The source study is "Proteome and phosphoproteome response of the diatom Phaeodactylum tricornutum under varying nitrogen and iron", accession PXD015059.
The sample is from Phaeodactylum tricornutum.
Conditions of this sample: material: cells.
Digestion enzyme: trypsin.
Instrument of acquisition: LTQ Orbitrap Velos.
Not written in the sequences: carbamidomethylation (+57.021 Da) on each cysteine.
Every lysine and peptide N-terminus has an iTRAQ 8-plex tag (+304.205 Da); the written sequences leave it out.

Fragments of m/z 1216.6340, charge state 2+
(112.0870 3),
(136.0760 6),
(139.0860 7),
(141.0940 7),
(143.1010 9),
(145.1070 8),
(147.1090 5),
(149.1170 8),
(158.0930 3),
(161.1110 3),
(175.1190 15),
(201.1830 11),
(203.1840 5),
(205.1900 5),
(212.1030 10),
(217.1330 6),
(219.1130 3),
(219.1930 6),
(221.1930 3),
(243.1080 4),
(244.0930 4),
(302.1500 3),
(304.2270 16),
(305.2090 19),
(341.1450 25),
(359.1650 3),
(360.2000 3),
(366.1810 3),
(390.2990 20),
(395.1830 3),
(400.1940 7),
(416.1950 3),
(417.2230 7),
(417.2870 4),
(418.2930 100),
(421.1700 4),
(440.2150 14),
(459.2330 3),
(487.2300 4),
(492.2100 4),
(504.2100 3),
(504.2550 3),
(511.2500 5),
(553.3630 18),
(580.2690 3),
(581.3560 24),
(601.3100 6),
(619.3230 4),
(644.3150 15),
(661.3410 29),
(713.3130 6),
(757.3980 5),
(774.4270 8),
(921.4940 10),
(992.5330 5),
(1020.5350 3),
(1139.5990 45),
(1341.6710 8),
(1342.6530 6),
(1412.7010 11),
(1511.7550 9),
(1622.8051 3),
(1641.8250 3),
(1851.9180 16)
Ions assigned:
175.12 y1
360.20 y4
417.22 y5
661.34 y7
774.43 y8
992.53 y10
1139.60 y11
1341.67 y13
1412.70 y14
1851.92 y18
418.29 b1
581.36 b2
921.49 b5
1511.76 b11
158.09 y1-NH3
400.19 y5-NH3
644.32 y7-NH3
757.40 y8-NH3
1622.81 y16-H2O
1641.83 b12-NH3
390.30 a1
553.36 a2
212.10 internal PN
219.11 internal FA
243.11 internal GGGA
244.09 internal NE
302.15 internal PFG
341.15 internal PNE
366.18 internal FAF
416.20 internal PFGGG
421.17 internal ASDF
440.22 internal PNEV
487.23 internal PFGGGA
504.21 internal YPNE
511.25 internal PNEVA
112.09 imm(R-NH3)
136.08 imm(Y)
Candidates, best first:
#1 LYPNEVASDFAFLPFGGGAR, 99%
Calculated mass: 2431.2479 Da; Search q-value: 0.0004; Protein: Carotenoid hydroxylase CYP97B2 (CYP97B2, A0A3S7L8P2); Location: 532-551; Residues whose order the peaks leave open: P3-E5, S8-D9, P14-F15, G17-A19